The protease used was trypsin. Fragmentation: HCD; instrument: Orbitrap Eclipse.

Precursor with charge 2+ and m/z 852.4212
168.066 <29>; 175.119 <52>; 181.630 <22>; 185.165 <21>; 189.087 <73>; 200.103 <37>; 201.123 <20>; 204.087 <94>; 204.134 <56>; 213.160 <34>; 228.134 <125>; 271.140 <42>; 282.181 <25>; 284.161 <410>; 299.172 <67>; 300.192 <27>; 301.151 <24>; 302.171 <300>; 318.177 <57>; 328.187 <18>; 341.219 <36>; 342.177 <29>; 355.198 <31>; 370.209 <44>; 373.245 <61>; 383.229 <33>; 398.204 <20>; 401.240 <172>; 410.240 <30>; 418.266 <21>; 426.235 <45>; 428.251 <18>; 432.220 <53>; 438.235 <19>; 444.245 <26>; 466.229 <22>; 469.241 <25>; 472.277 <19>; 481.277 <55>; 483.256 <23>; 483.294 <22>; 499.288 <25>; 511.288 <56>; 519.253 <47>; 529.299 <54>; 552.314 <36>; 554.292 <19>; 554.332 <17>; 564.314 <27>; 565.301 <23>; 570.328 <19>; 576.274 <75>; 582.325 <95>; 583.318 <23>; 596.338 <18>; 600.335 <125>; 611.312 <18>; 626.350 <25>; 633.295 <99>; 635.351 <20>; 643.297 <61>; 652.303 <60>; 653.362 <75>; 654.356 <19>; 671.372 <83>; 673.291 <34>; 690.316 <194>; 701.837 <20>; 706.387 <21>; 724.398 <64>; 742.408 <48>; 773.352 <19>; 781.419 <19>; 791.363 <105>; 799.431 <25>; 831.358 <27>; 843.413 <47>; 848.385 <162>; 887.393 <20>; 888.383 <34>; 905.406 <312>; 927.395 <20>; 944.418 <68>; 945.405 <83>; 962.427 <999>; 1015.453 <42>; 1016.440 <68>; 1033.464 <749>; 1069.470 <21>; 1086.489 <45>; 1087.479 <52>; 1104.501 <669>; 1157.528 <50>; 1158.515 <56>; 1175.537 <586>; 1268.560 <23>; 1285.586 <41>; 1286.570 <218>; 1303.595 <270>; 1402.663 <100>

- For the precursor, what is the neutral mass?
  Subtract 1.00728 from the m/z and multiply the result by 2: 1702.828 Da.

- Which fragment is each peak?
  y2 at 204.134, y3 at 318.177, y4 at 432.220, y5 at 519.253, y6 at 576.274, y7 at 633.295, y8 at 690.316, y9 at 791.363, y10 at 848.385, y11 at 905.406, y12 at 962.427, y13 at 1033.464, y14 at 1104.501, y15 at 1175.537, y16 at 1303.595, y16²⁺ at 652.303, y17 at 1402.663, y17²⁺ at 701.837, b2 at 189.087, b3 at 302.171, b4 at 401.240, b5 at 529.299, b6 at 600.335, b7 at 671.372, b8 at 742.408, b9 at 799.431, y3-NH3 at 301.151, y8-NH3 at 673.291, y9-H2O at 773.352, y10-NH3 at 831.358, y11-H2O at 887.393, y11-NH3 at 888.383, y12-H2O at 944.418, y12-NH3 at 945.405, y13-H2O at 1015.453, y13-NH3 at 1016.440, y14-H2O at 1086.489, y14-NH3 at 1087.479, y15-H2O at 1157.528, y15-NH3 at 1158.515, y16-H2O at 1285.586, y16-NH3 at 1286.570, y16-H2O²⁺ at 643.297, b3-H2O at 284.161, b4-H2O at 383.229, b5-H2O at 511.288, b6-H2O at 582.325, b7-H2O at 653.362, b8-H2O at 724.398, b9-H2O at 781.419, a4 at 373.245, p-H2O²⁺ at 843.413, int IV-CO at 185.165, int QA at 200.103, int SI at 201.123, int IV at 213.160, int VQ at 228.134, int QAA at 271.140, int SIV-H2O at 282.181, int VQA at 299.172, int SIV at 300.192, int IVQ at 341.219, int QAAA at 342.177, int VQAA at 370.209, int SIVQ at 428.251

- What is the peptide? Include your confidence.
  TSIVQAAAGGGTGGGSNNGK (prob. 0.99)